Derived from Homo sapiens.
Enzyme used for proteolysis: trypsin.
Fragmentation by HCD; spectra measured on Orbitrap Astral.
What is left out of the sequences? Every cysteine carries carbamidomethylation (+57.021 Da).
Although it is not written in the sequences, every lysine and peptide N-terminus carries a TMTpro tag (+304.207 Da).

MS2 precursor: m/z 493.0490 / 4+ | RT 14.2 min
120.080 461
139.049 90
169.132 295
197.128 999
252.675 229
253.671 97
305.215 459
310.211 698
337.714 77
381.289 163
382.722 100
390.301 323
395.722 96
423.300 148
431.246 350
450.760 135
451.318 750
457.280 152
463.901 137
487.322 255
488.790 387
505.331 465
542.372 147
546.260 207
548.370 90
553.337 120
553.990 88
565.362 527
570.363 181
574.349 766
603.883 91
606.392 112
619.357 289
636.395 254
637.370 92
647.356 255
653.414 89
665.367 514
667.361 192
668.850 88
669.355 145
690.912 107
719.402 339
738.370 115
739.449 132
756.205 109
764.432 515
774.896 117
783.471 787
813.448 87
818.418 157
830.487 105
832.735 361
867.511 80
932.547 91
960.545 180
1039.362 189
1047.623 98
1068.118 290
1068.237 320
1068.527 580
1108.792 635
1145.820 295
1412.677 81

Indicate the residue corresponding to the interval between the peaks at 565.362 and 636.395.
The spacing of 71.033 matches alanine (A), whose residue mass is 71.037.

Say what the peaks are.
[(120.080, "F immonium"), (305.215, "whole tag"), (310.211, "internal PVL"), (390.301, "a_1"), (451.318, "y_1"), (487.322, "b_2-H2O"), (488.790, "precursor-NH3++++"), (505.331, "b_2"), (565.362, "y_2"), (570.363, "internal PVLIF"), (636.395, "y_3"), (637.370, "a_3"), (647.356, "b_3-H2O"), (665.367, "b_3"), (764.432, "b_4"), (783.471, "y_4"), (960.545, "b_6")]

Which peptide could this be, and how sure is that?
1) LSCVPVLIFANK: near certain, 99%

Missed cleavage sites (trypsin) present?
Zero.